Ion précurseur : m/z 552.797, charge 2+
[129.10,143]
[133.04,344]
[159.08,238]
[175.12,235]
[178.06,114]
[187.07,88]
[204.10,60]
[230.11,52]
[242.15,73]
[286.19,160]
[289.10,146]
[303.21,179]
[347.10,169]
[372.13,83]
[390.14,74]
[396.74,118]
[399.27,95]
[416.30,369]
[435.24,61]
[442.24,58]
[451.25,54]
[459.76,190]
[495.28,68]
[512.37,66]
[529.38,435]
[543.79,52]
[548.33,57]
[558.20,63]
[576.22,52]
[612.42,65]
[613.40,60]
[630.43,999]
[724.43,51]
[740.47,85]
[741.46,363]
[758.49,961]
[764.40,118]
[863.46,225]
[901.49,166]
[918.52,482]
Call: DAC[Carbamidomethyl]QTLLKR 99%
Mods: carbamidomethylation on C3 | Theoretical neutral mass: 1103.5757 Da | Protein: Aldehyde oxidase 1 (AOX1, P80456) | Taxon: Oryctolagus cuniculus | Observed mass: 1103.579 Da
Fragment ions:
[129.10,143] none
[133.04,344] imm C(cam)
[159.08,238] a2
[175.12,235] y1
[178.06,114] none
[187.07,88] b2
[204.10,60] none
[230.11,52] none
[242.15,73] none
[286.19,160] y2-NH3
[289.10,146] internal C[Carbamidomethyl]Q
[303.21,179] y2
[347.10,169] b3
[372.13,83] internal C[Carbamidomethyl]QT-H2O
[390.14,74] internal C[Carbamidomethyl]QT
[396.74,118] none
[399.27,95] y3-NH3
[416.30,369] y3
[435.24,61] none
[442.24,58] none
[451.25,54] y7-NH3^2
[459.76,190] y7^2
[495.28,68] y8^2
[512.37,66] none
[529.38,435] y4
[543.79,52] parent-H2O^2
[548.33,57] none
[558.20,63] b5-H2O
[576.22,52] b5
[612.42,65] y5-H2O
[613.40,60] y5-NH3
[630.43,999] y5
[724.43,51] none
[740.47,85] none
[741.46,363] y6-NH3
[758.49,961] y6
[764.40,118] none
[863.46,225] none
[901.49,166] y7-NH3
[918.52,482] y7

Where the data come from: The analysed material came from Oryctolagus cuniculus. Peptides were produced with trypsin as the protease. Instrument | TripleTOF 5600.